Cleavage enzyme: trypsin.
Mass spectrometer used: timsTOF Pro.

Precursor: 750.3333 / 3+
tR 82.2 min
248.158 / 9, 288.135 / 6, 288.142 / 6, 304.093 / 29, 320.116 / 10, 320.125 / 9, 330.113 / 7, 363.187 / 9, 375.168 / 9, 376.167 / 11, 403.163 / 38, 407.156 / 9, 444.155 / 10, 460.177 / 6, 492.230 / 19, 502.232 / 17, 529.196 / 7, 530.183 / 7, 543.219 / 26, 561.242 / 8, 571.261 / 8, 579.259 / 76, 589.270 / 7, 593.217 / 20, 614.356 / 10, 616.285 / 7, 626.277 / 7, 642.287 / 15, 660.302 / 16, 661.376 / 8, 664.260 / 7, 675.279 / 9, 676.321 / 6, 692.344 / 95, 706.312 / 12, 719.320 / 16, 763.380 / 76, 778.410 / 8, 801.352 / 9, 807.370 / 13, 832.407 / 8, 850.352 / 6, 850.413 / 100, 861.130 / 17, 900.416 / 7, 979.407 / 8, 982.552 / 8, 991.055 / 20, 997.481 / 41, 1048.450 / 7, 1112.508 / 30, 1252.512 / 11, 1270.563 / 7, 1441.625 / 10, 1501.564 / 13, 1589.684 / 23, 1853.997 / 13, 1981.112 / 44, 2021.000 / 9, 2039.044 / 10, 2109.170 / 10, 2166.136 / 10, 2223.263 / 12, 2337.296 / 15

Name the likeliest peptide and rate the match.
DMGVVSAFGDSADFSAISEDTK
Estimated probability: 0.99

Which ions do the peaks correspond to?
248.158 (y2) | 288.135 (int MGV) | 304.093 (b3) | 320.125 (int FGD) | 363.187 (y3) | 375.168 (a4) | 403.163 (b4) | 407.156 (int FGDS) | 492.230 (y4) | 502.232 (b5) | 561.242 (y5-18) | 571.261 (b6-18) | 579.259 (y5) | 589.270 (b6) | 642.287 (b7-18) | 660.302 (b7) | 692.344 (y6) | 763.380 (y7) | 807.370 (b8) | 832.407 (y8-18) | 850.413 (y8) | 979.407 (b10) | 997.481 (y9) | 1048.450 (b11-18) | 1112.508 (y10) | 1252.512 (b13) | 1270.563 (y12) | 1589.684 (y15)

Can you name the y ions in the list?
y2, y3, y4, y5, y6, y7, y8, y9, y10, y12 and y15.

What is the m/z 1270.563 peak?
The ion y12 accounts for m/z 1270.563: the last 12 residues (SADFSAISEDTK), charge 1+.